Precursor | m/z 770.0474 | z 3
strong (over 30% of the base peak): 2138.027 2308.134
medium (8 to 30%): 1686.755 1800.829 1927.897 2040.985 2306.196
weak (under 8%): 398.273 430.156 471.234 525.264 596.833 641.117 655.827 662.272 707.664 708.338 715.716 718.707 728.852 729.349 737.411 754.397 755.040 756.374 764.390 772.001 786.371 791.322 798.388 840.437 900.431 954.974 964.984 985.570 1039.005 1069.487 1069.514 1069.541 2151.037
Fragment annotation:
596.833  b10++
662.272  y6
728.852  y13++
737.411  b6
764.390  precursor-NH3+++
786.371  y14++
791.322  y7
900.431  y16++
1039.005  b18++
1069.514  y19++
1686.755  y15
1927.897  y17
2040.985  y18
2138.027  y19
2308.134  precursor
ID: [Carbamidomethyl]-LPLQLDDAIRPEVEGEEDGR (high)
Precursor mass error: -6.0 ppm
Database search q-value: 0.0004
From protein: Aspartate--tRNA ligase, cytoplasmic (Dars1, Q922B2)
Precursor neutral mass: 2307.120 Da
Order taken from the database: A8-R10, P11-V13, G15-D18, G19-R20

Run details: Sampled organism(s): Mus musculus. Conditions of this sample: material: sperm; genotype: wild type; extract: urea lysate, trypsin digest. Proteins were proteolysed with trypsin. The spectra were recorded on timsTOF Pro.